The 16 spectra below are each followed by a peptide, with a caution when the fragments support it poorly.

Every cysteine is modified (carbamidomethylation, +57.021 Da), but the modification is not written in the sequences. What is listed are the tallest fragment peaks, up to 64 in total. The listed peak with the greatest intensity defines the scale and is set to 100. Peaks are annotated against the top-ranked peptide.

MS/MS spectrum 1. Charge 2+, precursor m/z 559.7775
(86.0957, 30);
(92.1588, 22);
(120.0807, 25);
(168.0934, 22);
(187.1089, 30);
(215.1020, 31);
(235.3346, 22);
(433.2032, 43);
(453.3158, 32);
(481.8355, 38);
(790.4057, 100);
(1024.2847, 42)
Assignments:
y8: 790.4057
y5: 433.2032
b2: 215.1020
Imm-L/I: 86.0957
a2: 187.1089
Imm-F: 120.0807
ID: VDNPFIGGDGK
Reliability: 90%
Other possibilities: none found
Mods: none | Precursor error: +0.1 ppm | Share of listed intensity explained: 59% | Observed mass: 1117.540 Da | Order not shown by the fragments: V1-D2, P4-I6, G7-K11

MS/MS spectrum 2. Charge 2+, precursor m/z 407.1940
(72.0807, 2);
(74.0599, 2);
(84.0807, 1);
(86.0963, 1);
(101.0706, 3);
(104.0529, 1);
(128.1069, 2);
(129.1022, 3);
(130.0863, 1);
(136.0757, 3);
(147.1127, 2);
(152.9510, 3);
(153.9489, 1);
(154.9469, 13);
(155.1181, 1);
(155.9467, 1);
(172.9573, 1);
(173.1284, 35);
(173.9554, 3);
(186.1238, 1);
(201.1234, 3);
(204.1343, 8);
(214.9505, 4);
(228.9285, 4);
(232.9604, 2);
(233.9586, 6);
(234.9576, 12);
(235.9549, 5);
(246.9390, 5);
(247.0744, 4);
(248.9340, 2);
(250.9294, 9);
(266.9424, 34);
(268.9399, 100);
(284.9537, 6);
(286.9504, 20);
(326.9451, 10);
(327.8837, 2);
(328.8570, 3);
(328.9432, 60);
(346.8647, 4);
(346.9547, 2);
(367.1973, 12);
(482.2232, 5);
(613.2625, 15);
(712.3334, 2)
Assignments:
a2: 173.1284
y5: 613.2625
y3: 367.1973
y2: 204.1343
y4: 482.2232
y1-H2O: 129.1022
Imm-Y: 136.0757
b2: 201.1234
y1: 147.1127
Imm-V: 72.0807
y6: 712.3334
a1: 74.0599
y1-NH3: 130.0863
y2-H2O: 186.1238
Imm-K-NH3: 84.0807
Imm-M: 104.0529
ID: TVMDYGK
Reliability: 99%
Other possibilities: none found
Mods: none | Precursor error: -0.5 ppm | Share of listed intensity explained: 23% | Observed mass: 812.373 Da | Order not shown by the fragments: none

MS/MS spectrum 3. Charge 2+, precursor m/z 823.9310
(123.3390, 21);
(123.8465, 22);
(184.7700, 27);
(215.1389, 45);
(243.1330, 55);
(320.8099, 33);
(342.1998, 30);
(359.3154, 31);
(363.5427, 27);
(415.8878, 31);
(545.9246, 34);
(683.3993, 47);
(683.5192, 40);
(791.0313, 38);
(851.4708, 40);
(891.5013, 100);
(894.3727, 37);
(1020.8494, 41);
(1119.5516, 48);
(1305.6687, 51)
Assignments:
y8: 891.5013
b2: 243.1330
y11: 1305.6687
a2: 215.1389
b3: 342.1998
ID: ELVWNNPSYIANVK
Reliability: 60%
Other possibilities: other (40%)
Observed mass: 1645.847 Da

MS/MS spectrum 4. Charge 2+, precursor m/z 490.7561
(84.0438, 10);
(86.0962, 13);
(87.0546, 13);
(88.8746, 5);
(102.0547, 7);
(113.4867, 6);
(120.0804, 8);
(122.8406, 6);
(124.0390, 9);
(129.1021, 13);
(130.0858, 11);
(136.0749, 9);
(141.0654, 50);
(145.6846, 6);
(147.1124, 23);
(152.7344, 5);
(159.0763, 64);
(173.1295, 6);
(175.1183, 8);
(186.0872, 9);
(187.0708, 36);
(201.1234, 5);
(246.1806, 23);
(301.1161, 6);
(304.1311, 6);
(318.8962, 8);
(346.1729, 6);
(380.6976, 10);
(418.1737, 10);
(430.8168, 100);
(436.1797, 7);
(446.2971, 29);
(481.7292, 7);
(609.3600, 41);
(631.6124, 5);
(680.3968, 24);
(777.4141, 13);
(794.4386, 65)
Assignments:
y7: 794.4386
a2: 159.0763
y5: 609.3600
b2: 187.0708
y4: 446.2971
y6: 680.3968
y2: 246.1806
y1: 147.1124
y7-NH3: 777.4141
Imm-L/I: 86.0962
Imm-N: 87.0546
y1-H2O: 129.1021
y1-NH3: 130.0858
Imm-E-H2O: 84.0438
NA internal: 186.0872
Imm-Y: 136.0749
Imm-E: 102.0547
NAYS internal: 436.1797
b3: 301.1161
SI-CO internal: 173.1295
SI internal: 201.1234
ID: GENAYSIVK
Reliability: 99%
Other possibilities: none found
Mods: none | Precursor error: +0.2 ppm | Share of listed intensity explained: 63% | Observed mass: 979.498 Da | Order not shown by the fragments: G1-E2, S6-I7

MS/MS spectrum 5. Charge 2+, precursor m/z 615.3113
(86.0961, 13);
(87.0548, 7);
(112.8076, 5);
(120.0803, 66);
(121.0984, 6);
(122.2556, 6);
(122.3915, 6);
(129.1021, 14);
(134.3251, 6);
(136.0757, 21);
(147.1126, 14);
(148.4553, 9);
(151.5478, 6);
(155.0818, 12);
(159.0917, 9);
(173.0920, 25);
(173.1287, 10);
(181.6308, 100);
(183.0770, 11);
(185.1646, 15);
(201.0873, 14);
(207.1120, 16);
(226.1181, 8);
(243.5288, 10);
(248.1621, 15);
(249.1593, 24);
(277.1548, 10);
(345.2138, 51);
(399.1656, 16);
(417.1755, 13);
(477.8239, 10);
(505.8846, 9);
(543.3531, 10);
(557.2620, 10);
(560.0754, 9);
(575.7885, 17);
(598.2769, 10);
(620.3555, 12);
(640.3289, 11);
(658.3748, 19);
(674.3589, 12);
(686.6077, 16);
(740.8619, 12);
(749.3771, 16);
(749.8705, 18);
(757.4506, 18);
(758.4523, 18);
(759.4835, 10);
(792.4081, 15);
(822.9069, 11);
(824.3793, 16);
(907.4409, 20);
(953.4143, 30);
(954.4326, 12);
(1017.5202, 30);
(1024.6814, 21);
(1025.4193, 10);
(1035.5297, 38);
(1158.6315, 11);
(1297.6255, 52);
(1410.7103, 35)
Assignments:
y3: 345.2138
y6: 658.3748
y7: 757.4506
y2: 248.1621
y1-H2O: 129.1021
y1: 147.1126
y5: 543.3531
Imm-W: 159.0917
Imm-N: 87.0548
ID: GDNWVDVVPTK
Reliability: 90%
Other possibilities: none found
Mods: none | Precursor error: -0.6 ppm | Share of listed intensity explained: 15% | Observed mass: 1228.608 Da | Order not shown by the fragments: G1-W4

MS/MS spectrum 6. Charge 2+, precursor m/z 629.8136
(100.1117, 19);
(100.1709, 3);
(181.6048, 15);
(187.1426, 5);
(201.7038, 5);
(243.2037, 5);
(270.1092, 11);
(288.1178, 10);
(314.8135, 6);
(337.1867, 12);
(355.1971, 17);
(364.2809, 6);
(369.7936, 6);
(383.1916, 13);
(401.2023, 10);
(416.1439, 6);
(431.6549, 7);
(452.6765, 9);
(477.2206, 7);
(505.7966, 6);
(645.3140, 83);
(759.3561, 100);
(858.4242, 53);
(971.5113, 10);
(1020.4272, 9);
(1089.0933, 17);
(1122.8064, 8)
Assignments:
y7: 759.3561
y6: 645.3140
y8: 858.4242
b4-H2O: 383.1916
b3-H2O: 270.1092
y9: 971.5113
b3: 288.1178
b4: 401.2023
y4: 477.2206
ID: EGTLVNPANGMR
Reliability: 90%
Other possibilities: none found
Mods: none | Precursor error: -0.7 ppm | Share of listed intensity explained: 65% | Observed mass: 1257.613 Da | Order not shown by the fragments: E1-T3, P7-A8, N9-R12

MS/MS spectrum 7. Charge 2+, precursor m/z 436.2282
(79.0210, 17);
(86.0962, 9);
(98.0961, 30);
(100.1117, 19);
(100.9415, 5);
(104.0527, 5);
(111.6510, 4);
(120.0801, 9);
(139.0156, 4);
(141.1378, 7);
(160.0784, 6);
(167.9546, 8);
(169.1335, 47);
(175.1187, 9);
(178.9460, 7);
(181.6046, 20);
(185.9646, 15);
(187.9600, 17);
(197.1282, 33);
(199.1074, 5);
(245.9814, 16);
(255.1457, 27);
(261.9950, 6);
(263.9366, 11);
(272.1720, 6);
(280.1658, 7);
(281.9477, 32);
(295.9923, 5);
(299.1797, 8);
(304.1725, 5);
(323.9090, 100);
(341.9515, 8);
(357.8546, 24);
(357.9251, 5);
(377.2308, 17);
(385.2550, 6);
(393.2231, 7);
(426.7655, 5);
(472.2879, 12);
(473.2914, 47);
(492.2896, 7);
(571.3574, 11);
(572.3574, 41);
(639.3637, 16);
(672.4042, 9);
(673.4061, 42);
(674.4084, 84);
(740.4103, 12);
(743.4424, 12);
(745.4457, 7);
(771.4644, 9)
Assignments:
y5: 639.3637
y6: 740.4103
Imm-F: 120.0801
y1: 175.1187
y3: 393.2231
y4: 492.2896
Imm-M: 104.0527
ID: MTFVAFR
Reliability: 90%
Other possibilities: none found
Mods: none | Precursor error: -0.4 ppm | Share of listed intensity explained: 7% | Observed mass: 870.442 Da | Order not shown by the fragments: A5-F6

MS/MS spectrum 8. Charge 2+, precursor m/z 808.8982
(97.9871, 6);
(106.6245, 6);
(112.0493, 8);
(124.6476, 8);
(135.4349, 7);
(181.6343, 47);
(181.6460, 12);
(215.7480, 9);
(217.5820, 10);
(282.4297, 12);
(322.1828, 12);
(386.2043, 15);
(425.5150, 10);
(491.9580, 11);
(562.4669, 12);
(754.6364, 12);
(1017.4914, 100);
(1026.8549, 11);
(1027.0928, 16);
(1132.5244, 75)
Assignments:
y10: 1017.4914
y11: 1132.5244
b4: 386.2043
ID: ATVNVDPTNADATATR
Reliability: 60%
Other possibilities: other (40%)
Observed mass: 1615.782 Da

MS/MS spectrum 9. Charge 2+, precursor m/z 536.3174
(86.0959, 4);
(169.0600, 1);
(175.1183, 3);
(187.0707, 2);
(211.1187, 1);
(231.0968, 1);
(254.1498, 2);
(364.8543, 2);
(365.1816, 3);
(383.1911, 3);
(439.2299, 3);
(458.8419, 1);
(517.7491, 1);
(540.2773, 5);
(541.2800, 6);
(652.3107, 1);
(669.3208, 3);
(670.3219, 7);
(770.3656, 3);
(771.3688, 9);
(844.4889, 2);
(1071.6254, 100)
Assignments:
precursor: 1071.6254
Imm-L/I: 86.0959
y1: 175.1183
y7: 844.4889
b2-NH3: 211.1187
ID: ARLELVNTR
Reliability: 90%
Other possibilities: none found
Mods: none | Precursor error: +0.6 ppm | Share of listed intensity explained: 68% | Observed mass: 1070.620 Da | Order not shown by the fragments: A1-R2, L3-T8

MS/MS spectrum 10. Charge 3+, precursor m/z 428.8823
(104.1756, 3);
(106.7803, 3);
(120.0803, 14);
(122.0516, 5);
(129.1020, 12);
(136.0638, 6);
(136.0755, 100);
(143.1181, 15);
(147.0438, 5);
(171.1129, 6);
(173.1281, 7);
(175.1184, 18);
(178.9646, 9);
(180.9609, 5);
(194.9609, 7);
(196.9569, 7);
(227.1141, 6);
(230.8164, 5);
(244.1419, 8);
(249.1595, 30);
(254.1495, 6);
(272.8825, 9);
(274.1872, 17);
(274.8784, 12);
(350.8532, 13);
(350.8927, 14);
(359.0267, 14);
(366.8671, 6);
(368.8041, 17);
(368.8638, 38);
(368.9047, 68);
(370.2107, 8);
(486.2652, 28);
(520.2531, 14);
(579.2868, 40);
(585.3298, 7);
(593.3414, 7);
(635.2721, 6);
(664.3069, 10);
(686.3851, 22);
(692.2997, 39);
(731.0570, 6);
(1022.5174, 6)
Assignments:
Imm-Y: 136.0755
b6: 692.2997
y1: 175.1184
y2: 274.1872
Imm-F: 120.0803
b4: 520.2531
a6: 664.3069
b2: 244.1419
y5: 593.3414
b2-NH3: 227.1141
b5: 635.2721
ID: SRFEDGYGVVR
Reliability: 99%
Other possibilities: none found
Mods: none | Precursor error: -0.6 ppm | Share of listed intensity explained: 35% | Observed mass: 1283.625 Da | Order not shown by the fragments: S1-R2, F3-E4, Y7-V9

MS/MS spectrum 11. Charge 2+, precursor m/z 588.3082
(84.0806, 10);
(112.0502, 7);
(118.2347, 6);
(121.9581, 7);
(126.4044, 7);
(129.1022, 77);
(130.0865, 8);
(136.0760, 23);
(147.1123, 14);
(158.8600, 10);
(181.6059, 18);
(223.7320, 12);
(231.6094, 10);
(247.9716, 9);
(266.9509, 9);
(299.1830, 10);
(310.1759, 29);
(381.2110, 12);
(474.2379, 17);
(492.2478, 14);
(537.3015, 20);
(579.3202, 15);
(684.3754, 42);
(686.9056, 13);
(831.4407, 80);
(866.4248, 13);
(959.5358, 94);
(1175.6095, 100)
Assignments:
precursor: 1175.6095
y8: 959.5358
y7: 831.4407
y1-H2O: 129.1022
y6: 684.3754
y2: 310.1759
Imm-Y: 136.0760
y5: 537.3015
b4-H2O: 474.2379
b4: 492.2478
y1: 147.1123
b8: 866.4248
y3: 381.2110
Imm-K-NH3: 84.0806
y1-NH3: 130.0865
ID: TDKFFGVAYK
Reliability: 99%
Other possibilities: none found
Mods: none | Precursor error: -0.4 ppm | Share of listed intensity explained: 81% | Observed mass: 1174.602 Da | Order not shown by the fragments: T1-D2, G6-V7

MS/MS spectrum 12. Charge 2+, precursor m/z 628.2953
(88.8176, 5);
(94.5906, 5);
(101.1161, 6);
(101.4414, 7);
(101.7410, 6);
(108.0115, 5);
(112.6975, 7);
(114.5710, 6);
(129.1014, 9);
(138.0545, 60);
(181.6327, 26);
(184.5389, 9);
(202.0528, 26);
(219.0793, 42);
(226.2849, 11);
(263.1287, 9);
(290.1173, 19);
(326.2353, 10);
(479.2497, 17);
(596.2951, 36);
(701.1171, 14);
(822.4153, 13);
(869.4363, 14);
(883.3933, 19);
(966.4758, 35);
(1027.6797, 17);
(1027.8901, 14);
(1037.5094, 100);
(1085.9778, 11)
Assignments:
y11: 1037.5094
b2: 219.0793
precursor-CH4SO(2+): 596.2951
y10: 966.4758
b3: 290.1173
y5: 479.2497
y8: 822.4153
y1-H2O: 129.1014
ID: AM(ox)AGSTEITSGSK
Reliability: 90%
Other possibilities: none found
Mods: oxidation on M2 | Precursor error: -0.1 ppm | Share of listed intensity explained: 49% | Observed mass: 1254.576 Da | Order not shown by the fragments: A1-M2, G4-S5, T6-I8, T9-K13

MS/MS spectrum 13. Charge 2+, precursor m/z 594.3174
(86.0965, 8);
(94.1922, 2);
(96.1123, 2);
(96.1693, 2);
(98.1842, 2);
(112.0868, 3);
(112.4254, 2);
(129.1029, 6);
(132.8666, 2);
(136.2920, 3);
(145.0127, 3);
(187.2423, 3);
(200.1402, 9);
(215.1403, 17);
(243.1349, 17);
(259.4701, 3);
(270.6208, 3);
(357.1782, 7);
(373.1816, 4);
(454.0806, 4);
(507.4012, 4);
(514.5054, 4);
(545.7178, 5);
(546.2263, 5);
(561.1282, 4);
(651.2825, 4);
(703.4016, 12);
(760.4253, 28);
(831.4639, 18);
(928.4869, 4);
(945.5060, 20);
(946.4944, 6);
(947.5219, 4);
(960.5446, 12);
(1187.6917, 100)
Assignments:
y8: 760.4253
y10: 945.5060
y9: 831.4639
b2: 243.1349
a2: 215.1403
y7: 703.4016
Imm-L/I: 86.0965
b3: 357.1782
y1-H2O: 129.1029
y10-NH3: 928.4869
ID: LENAGPLSGTTK
Reliability: 90%
Other possibilities: none found
Mods: none | Precursor error: +0.7 ppm | Share of listed intensity explained: 41% | Observed mass: 1186.620 Da | Order not shown by the fragments: L1-E2, P6-K12

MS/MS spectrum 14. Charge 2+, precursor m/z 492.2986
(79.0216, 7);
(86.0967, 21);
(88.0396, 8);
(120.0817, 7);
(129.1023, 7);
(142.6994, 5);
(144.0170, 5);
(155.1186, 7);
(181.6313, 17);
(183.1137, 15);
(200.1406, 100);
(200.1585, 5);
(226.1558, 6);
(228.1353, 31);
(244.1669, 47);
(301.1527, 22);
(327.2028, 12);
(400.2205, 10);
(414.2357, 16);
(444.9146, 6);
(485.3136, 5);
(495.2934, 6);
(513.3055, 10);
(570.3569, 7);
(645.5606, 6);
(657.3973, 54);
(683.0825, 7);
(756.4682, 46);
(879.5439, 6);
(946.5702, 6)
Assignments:
a2: 200.1406
y7: 657.3973
y2: 244.1669
y8: 756.4682
b2: 228.1353
SAAA internal: 301.1527
Imm-L/I: 86.0967
b4: 414.2357
b3: 327.2028
y1-H2O: 129.1023
y6: 570.3569
y2-H2O: 226.1558
ID: NLVSAAAIPK
Reliability: 90%
Other possibilities: none found
Mods: none | Precursor error: +1.5 ppm | Share of listed intensity explained: 73% | Observed mass: 982.583 Da | Order not shown by the fragments: N1-L2, A5-I8, P9-K10

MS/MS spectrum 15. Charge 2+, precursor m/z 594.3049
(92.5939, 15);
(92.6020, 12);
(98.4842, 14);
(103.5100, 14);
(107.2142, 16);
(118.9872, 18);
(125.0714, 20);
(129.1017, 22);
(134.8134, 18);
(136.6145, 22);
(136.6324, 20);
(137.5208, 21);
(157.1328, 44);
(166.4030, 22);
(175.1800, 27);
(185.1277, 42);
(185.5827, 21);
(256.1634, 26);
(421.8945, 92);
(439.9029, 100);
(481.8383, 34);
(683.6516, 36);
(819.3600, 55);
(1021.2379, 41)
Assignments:
y7: 819.3600
a2: 157.1328
b2: 185.1277
b3: 256.1634
y1-H2O: 129.1017
ID: ALAINNNNSEK
Reliability: 90%
Other possibilities: none found
Mods: none | Precursor error: +0.9 ppm | Share of listed intensity explained: 25% | Observed mass: 1186.595 Da | Order not shown by the fragments: A1-L2, N5-K11

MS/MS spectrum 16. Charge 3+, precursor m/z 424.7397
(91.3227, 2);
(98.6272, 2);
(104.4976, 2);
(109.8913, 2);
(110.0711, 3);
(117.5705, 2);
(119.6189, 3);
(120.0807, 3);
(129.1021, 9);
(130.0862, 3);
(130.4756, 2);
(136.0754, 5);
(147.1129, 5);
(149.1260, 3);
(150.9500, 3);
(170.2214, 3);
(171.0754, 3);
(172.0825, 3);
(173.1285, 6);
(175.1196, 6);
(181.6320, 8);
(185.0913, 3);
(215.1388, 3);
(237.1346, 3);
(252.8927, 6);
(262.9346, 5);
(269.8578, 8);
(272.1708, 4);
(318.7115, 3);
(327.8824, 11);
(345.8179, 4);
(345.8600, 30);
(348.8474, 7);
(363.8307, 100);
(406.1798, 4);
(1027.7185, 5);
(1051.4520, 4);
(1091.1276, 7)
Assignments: no assignments
ID: no peptide assigned
Observed mass: 1271.197 Da

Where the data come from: Enzyme: trypsin. Analysis was carried out on LTQ Orbitrap. Multiply charged fragments may be listed at their singly charged m/z, since the data were charge-deconvoluted.